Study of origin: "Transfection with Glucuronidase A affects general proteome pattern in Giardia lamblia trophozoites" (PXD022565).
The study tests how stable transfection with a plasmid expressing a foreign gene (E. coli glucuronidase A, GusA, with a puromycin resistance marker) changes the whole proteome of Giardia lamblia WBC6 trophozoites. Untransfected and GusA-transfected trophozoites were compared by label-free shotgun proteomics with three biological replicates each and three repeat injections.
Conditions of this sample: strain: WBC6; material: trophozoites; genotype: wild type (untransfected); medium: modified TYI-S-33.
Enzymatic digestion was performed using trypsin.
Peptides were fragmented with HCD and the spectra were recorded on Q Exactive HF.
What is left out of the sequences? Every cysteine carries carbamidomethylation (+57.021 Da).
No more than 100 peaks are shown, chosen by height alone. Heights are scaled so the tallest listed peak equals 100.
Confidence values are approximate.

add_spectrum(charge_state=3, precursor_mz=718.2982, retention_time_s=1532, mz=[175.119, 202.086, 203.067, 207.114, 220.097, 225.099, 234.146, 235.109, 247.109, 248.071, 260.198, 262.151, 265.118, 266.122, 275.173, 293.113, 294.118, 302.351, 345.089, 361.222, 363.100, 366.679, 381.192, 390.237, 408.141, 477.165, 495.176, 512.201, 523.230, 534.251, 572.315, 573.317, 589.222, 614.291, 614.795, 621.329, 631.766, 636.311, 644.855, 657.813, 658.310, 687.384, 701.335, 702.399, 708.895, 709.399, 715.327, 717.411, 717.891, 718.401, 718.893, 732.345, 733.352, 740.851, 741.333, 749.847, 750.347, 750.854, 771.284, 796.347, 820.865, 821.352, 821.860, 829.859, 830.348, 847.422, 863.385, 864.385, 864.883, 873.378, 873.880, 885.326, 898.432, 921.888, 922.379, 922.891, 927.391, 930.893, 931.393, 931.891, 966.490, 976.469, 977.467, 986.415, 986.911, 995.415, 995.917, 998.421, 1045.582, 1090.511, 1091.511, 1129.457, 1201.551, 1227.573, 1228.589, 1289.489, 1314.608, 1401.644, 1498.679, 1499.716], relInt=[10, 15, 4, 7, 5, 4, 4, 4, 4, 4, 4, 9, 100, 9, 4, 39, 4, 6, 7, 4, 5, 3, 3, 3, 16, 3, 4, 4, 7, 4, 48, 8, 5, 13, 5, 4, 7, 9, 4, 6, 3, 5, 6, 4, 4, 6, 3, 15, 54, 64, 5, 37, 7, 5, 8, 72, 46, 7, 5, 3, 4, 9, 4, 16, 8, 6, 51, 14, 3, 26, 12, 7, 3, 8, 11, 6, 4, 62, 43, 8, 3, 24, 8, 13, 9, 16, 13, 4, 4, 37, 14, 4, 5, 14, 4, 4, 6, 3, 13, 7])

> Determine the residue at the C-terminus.
R = arginine.

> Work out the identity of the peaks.
265.118 (a2) | 749.847 (y13^2+) | 930.893 (y16^2+) | 863.385 (y7) | 572.315 (y5) | 750.347 (y13^2+ M+1) | 931.393 (y16^2+ M+1) | 293.113 (b2) | 732.345 (y6) | 1090.511 (y9) | 873.378 (y15^2+) | 976.469 (y8) | 829.859 (y14^2+) | 995.415 (y17^2+) | 408.141 (b3) | 864.385 (y7 M+1) | 1227.573 (y10) | 1091.511 (y9 M+1) | 614.291 (y10^2+) | 995.917 (y17^2+ M+1) | 986.415 (y17-H2O^2+) | 1498.679 (y13) | 873.880 (y15^2+ M+1) | 922.379 (y16-NH3^2+) | 175.119 (y1) | 986.911 (y17-H2O^2+ M+1) | 636.311 (PSSHNI internal) | 821.352 (y14-NH3^2+) | 262.151 (y2) | 266.122 (a2 M+1) | 573.317 (y5 M+1) | 931.891 (y16^2+ M+2) | 921.888 (y16-H2O^2+) | 977.467 (y8 M+1) | 741.333 (y13-NH3^2+) | 523.230 (PSSHN internal) | 345.089 (DSC-H2O internal) | 733.352 (y6 M+1) | 750.854 (y13^2+ M+2) | 701.335 (y12^2+) | 1314.608 (y11) | 657.813 (y11^2+) | 614.795 (y10^2+ M+1) | 363.100 (DSC internal) | 589.222 (b10^2+) | 740.851 (y13-H2O^2+) | 495.176 (b4) | 248.071 (SC internal) | 203.067 (DS internal) | 821.860 (y14-NH3^2+ M+1) | 225.099 (SH internal) | 294.118 (b2 M+1) | 820.865 (y14-H2O^2+) | 361.222 (y3) | 1401.644 (y12) | 477.165 (b4-H2O) | 366.679 (y6^2+) | 715.327 (y6-NH3) | 658.310 (y11^2+ M+1)

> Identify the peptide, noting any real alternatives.
YEDSCPSSHNIMCPNVSR
Match confidence: very high
Not ruled out: none

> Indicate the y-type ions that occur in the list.
y1, y2, y3, y5, y6, y7, y8, y9, y10, y11, y12, y13, y14, y15, y16 and y17.

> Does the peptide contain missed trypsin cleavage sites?
None were missed.